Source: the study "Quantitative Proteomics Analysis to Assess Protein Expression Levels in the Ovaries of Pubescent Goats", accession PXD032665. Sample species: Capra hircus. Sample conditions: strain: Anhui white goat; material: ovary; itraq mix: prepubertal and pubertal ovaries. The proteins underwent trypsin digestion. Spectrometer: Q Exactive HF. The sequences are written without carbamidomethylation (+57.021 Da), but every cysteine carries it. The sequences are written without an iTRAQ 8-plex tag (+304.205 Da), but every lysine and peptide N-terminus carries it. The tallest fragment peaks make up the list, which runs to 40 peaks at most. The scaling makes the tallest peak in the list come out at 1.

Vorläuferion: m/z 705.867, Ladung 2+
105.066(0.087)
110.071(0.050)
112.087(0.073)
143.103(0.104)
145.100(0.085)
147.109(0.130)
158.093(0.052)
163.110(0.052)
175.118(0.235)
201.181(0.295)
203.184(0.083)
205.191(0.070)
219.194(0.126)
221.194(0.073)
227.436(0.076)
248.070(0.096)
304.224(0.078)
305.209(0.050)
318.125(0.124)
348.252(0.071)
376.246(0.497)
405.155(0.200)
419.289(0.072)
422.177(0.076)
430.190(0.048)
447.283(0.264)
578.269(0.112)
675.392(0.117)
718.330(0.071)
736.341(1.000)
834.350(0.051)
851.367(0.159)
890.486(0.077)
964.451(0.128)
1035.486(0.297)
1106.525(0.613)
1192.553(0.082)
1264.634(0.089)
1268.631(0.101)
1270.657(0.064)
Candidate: AAIDGTGVSCR (99%)
Calculated mass: 1409.7240 Da
Cleavages seen: 8 of 10
Protein: Tensin-2 (TNS2, A0A452DSA4)
Taxon: Capra hircus
Measured neutral mass: 1409.719 Da
Peak labels:
- immonium R-NH3, 112.087
- y1-NH3+, 158.093
- y1+, 175.118
- internal SC, 248.070
- cleaved tag, 305.209
- y2-NH3+, 318.125
- a1+, 348.252
- b1+, 376.246
- y3-NH3+, 405.155
- a2+, 419.289
- y3+, 422.177
- b2+, 447.283
- y5+, 578.269
- b4+, 675.392
- y7-H2O+, 718.330
- y7+, 736.341
- y8-NH3+, 834.350
- y8+, 851.367
- b7+, 890.486
- y9+, 964.451
- y10+, 1035.486